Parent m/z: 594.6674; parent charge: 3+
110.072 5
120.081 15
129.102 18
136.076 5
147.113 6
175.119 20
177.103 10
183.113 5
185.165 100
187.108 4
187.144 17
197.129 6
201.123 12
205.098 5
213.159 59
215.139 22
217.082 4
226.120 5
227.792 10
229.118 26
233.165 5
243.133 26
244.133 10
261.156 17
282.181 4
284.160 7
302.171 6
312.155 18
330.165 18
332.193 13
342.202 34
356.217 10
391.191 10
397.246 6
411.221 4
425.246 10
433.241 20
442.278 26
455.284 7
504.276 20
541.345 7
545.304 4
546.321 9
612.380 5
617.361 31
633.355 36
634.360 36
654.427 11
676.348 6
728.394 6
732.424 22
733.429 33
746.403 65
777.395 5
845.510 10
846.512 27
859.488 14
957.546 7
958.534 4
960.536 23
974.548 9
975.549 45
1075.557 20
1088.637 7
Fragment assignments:
110.072 immonium H
136.076 immonium Y
175.119 y1
201.123 a2
229.118 b2
342.202 b3
425.246 y4-NH3
442.278 y4
541.345 y5
654.427 y6
Hits:
1) IDLHKGDYSVLVPGLR - 0.90
Modifications: none
Molecular formula: C81H132N22O23
Calculated monoisotopic mass: 1780.9836 Da
Mass error: -1.8 ppm
Cleavages seen: 6 of 15
Species: Mus musculus
Neutral mass: 1780.980 Da
Likely co-fragmented peptide: VLELVSITANK (2+, m/z 593.86): y1 147.113, b2 213.159, y2 261.156, y3 332.193, y4 433.241, b4 455.284, y5 546.321, y6 633.355, y7 732.424, y8 845.510, y9 974.548

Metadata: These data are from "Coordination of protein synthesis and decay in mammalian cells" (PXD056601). Taxonomy: Mus musculus. Cleaved with trypsin. The peptide ions were fragmented by HCD; the mass spectrometer was Orbitrap Exploris 480.